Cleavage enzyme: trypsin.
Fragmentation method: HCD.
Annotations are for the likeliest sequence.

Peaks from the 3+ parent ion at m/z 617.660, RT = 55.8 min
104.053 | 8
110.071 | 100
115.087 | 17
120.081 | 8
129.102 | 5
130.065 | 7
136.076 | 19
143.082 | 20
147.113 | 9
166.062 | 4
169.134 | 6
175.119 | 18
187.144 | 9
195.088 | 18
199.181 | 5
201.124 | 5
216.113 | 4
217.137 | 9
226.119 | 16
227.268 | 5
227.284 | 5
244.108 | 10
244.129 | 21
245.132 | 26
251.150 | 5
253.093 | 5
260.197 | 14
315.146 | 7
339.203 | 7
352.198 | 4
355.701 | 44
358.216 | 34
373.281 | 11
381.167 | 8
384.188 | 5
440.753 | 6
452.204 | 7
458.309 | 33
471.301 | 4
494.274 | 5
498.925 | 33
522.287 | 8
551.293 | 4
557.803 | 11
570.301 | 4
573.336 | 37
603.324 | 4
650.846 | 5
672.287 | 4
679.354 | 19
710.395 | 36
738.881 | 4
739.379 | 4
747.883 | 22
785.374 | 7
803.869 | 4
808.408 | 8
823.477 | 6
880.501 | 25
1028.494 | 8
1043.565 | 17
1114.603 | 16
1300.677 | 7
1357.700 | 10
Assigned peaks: 175.119 (y1 +R), 458.309 (y4 +GLL), 573.336 (y5 +D), 710.395 (y6 +H), 355.701 (y6^2), 823.477 (y7 +I), 880.501 (y8 +G), 440.753 (y8^2), 1043.565 (y9 +Y), 522.287 (y9^2), 1114.603 (y10 +A), 557.803 (y10^2), 1300.677 (y11 +W), 650.846 (y11^2), 1357.700 (y12 +G), 679.354 (y12^2), 747.883 (y13^2 +H), 498.925 (y13^3), 570.301 (y15^3 +TI), 143.082 (b1 +[+43.0058]-V), 244.129 (b2 +T), 494.274 (b4 +IH), 551.293 (b5 +G), 808.408 (b7 +WA), 1028.494 (b9 +YG), 738.881 (y13-18^2), 226.119 (b2-18), 339.203 (b3-18), 115.087 (a1), 195.088 (internal HG), 216.113 (internal GW-28), 244.108 (internal GW), 251.150 (internal IH), 253.093 (internal HD), 315.146 (internal GWA), 352.198 (internal TIH), 381.167 (internal HGW), 452.204 (internal HGWA), 110.071 (imm(H)), 136.076 (imm(Y)), 739.379 (y13-18^2 iso1)
What it could be:
#1 [+43.0058]-VTIHGWAYGIHDGLLR (prob. 0.85)
PTMs: carbamylation on the N-terminus; Elemental formula: C85H127N25O22; Theoretical neutral mass: 1849.9588 Da; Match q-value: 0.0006; Observed mass: 1849.958 Da; Order not fixed by the main ion series: G13-L15